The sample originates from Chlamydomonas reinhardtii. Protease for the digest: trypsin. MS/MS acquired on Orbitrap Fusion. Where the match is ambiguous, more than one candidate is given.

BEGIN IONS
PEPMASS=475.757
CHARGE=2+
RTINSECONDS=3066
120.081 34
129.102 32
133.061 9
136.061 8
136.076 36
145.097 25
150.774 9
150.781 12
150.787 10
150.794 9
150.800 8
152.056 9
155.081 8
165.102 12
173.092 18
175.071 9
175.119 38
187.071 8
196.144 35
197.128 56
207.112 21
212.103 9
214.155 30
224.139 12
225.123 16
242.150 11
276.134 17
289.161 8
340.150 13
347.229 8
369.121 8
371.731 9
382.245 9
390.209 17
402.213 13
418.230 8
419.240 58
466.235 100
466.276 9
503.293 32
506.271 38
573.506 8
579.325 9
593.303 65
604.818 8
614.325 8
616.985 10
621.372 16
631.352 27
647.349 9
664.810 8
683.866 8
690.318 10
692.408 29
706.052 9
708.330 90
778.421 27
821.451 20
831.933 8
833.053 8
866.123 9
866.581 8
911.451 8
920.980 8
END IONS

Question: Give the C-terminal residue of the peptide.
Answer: R, that is, arginine.

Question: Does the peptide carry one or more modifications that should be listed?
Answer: No modification to report.

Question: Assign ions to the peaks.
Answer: 120.081 -> imm(F), 145.097 -> a2, 155.081 -> b2-H2O, 173.092 -> b2, 175.119 -> y1, 289.161 -> y2, 390.209 -> y3, 503.293 -> y4, 614.325 -> y5-NH3, 631.352 -> y5, 778.421 -> y6

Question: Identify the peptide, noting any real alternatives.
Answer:
* TAFQLTNR: 0.99